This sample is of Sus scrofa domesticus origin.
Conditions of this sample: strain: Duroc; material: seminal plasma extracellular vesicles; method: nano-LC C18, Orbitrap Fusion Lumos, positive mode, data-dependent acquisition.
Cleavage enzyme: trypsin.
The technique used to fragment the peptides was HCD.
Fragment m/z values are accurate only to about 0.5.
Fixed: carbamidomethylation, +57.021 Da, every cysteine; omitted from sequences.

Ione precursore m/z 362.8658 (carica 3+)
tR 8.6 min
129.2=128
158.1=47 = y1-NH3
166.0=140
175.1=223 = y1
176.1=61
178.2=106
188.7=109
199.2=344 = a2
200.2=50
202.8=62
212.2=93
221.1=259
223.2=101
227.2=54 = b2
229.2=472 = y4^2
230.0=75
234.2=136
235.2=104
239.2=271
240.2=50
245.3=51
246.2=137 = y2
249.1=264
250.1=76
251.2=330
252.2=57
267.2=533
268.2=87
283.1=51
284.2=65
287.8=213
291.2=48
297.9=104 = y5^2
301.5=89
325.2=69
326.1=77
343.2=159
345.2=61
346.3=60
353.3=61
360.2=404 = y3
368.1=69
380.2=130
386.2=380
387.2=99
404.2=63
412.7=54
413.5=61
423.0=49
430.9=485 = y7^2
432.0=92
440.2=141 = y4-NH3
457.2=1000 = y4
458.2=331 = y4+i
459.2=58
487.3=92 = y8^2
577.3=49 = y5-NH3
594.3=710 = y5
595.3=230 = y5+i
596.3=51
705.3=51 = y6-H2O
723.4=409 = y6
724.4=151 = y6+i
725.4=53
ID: LLHEHPNAR [0.99]
Elemental formula: C47H75N17O13; Calculated monoisotopic mass: 1085.5730 Da; Mass error: +2.3 ppm; Bond coverage: 8 of 8